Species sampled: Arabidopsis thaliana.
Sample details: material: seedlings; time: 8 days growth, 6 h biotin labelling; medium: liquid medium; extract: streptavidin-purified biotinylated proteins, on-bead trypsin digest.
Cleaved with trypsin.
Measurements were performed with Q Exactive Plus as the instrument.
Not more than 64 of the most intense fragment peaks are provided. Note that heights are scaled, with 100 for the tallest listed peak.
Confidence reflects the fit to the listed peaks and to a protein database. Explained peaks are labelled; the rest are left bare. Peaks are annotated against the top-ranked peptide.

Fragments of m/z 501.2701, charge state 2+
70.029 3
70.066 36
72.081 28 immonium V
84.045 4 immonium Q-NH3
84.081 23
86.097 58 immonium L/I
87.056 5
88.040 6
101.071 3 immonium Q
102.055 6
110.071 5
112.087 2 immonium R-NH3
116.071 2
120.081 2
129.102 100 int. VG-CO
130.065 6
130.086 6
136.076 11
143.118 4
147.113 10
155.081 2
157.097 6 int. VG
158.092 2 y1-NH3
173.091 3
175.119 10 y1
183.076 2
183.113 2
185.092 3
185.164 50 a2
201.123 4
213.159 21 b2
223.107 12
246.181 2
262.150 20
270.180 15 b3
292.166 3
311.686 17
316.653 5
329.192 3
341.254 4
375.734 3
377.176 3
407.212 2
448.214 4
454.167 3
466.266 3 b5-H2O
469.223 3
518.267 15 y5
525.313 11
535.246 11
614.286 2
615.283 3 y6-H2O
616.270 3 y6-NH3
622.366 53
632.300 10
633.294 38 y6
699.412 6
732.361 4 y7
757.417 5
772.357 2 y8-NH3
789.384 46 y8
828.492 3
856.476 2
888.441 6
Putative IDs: {"IVGVN(+0.98)GSAQR": "secure, 99%"}
PTMs: deamidation on N5 | Molecular formula: C41H72N14O15 | Calculated monoisotopic mass: 1000.5302 Da | Cleavages seen: 5 of 9 | Precursor neutral mass: 1000.526 Da